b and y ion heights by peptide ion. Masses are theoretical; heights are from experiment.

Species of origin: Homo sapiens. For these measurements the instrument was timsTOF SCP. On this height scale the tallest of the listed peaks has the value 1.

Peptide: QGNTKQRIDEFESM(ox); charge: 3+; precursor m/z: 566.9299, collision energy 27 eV
* (253.085 0.767) "y2"
* (300.130 0.394) "b3"
* (401.178 0.343) "b4"
* (585.797 0.759) "b10++"
* (659.331 0.547) "b11++"
* (723.852 1.000) "b12++"
* (767.368 0.474) "b13++"
* (813.433 0.204) "b7"
* (1041.544 0.292) "b9"

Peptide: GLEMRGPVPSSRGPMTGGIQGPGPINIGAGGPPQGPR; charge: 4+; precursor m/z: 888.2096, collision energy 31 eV
* (326.182 0.682) "y6++"
* (329.193 0.186) "y3"
* (371.189 0.558) "b7++"
* (383.204 0.841) "y8++"
* (447.233 0.779) "y10++"
* (457.252 0.363) "y4"
* (503.775 0.788) "y11++"
* (554.305 0.558) "y5"
* (560.797 0.903) "y12++"
* (617.339 0.566) "y13++"
* (634.332 0.584) "b12++"
* (651.357 0.248) "y6"
* (708.379 0.628) "y7"
* (741.371 0.876) "b7"
* (742.902 0.513) "y16++"
* (765.400 0.372) "y8"
* (771.413 0.752) "y17++"
* (827.414 0.743) "b16++"
* (836.437 0.460) "y9"
* (840.440 0.460) "b8"
* (884.435 1.000) "b18++"
* (893.459 0.584) "y10"
* (940.977 0.672) "b19++"
* (1005.006 0.345) "b20++"
* (1006.543 0.186) "y11"
* (1033.517 0.212) "b21++"
* (1111.556 0.407) "b11"
* (1120.586 0.690) "y12"

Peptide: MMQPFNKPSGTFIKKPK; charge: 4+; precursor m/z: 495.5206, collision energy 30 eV
* (244.166 1.000) "y2"
* (263.088 0.712) "b2"
* (372.261 0.712) "y3"
* (391.147 0.689) "b3"
* (488.200 0.816) "b4"
* (500.355 0.747) "y4"
* (503.308 0.621) "y9++"
* (551.835 0.931) "y10++"
* (613.440 0.494) "y5"
* (672.904 0.632) "y12++"
* (746.438 0.552) "y13++"
* (760.508 0.552) "y6"
* (794.964 0.609) "y14++"
* (918.577 0.621) "y8"
* (1005.609 0.552) "y9"
* (1102.662 0.103) "y10"

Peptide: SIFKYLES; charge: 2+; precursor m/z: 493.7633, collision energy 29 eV
* (348.177 0.681) "y3"
* (348.192 1.000) "b3"
* (511.240 0.611) "y4"
* (639.335 0.806) "y5"
* (639.350 0.319) "b5"
* (752.434 0.500) "b6"
* (786.403 0.486) "y6"
* (881.477 0.639) "b7"

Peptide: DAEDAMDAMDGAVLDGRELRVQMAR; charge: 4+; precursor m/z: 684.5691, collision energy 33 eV
* (316.114 0.364) "b3"
* (431.141 0.474) "b4"
* (437.258 0.377) "y7++"
* (502.178 1.000) "b5"
* (505.255 0.357) "y4"
* (604.324 0.604) "y5"
* (608.341 0.487) "y10++"
* (633.218 0.266) "b6"
* (722.396 0.422) "y12++"
* (771.930 0.188) "y13++"
* (807.449 0.377) "y14++"
* (819.283 0.247) "b8"
* (835.960 0.156) "y15++"

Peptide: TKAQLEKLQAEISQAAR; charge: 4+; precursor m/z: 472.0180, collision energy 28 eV
* (230.150 0.229) "b2"
* (246.156 0.252) "y2"
* (301.187 0.085) "b3"
* (317.193 0.523) "y3"
* (336.190 0.294) "b6++"
* (400.237 0.248) "b7++"
* (429.246 0.141) "b4"
* (445.252 0.771) "y4"
* (456.779 0.248) "b8++"
* (532.284 1.000) "y5"
* (542.330 0.160) "b5"
* (556.327 0.252) "b10++"
* (620.848 0.343) "b11++"
* (645.368 0.297) "y6"
* (671.372 0.072) "b6"
* (672.367 0.177) "y12++"
* (677.390 0.163) "b12++"
* (720.906 0.177) "b13++"
* (774.410 0.114) "y7"
* (799.467 0.222) "b7"
* (1111.647 0.029) "b10"

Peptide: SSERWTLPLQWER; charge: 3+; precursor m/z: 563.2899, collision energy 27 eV
* (374.175 0.877) "b6++"
* (414.722 0.945) "y6++"
* (460.215 0.589) "b4"
* (479.243 0.562) "b8++"
* (490.241 0.534) "y3"
* (599.814 1.000) "b10++"
* (618.299 0.808) "y4"
* (731.383 0.822) "y5"
* (747.342 0.589) "b6"
* (800.915 0.452) "y12++"
* (828.436 0.247) "y6"
* (860.426 0.123) "b7"
* (1042.568 0.466) "y8"

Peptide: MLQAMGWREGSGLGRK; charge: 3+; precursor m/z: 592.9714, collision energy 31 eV
* (245.132 0.351) "b2"
* (337.701 0.583) "y7++"
* (373.190 0.371) "b3"
* (402.222 0.186) "y8++"
* (444.228 0.242) "b4"
* (480.273 0.469) "y9++"
* (530.341 0.464) "y5"
* (573.312 0.392) "y10++"
* (601.823 0.283) "y11++"
* (617.373 0.129) "y6"
* (632.289 0.268) "b6"
* (667.343 0.376) "y12++"
* (674.394 0.376) "y7"
* (702.862 0.505) "y13++"
* (709.339 0.583) "b13++"
* (766.891 1.000) "y14++"
* (803.437 0.206) "y8"
* (815.901 0.227) "b15++"
* (823.433 0.217) "y15++"
* (974.470 0.278) "b8"
* (1532.775 0.046) "y14"

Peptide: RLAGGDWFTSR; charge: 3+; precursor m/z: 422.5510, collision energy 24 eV
* (262.151 0.960) "y2"
* (270.192 0.780) "b2"
* (363.199 0.180) "y3"
* (398.251 0.460) "b4"
* (455.272 0.440) "b5"
* (510.267 0.550) "y4"
* (570.299 1.000) "b6"
* (756.379 0.400) "b7"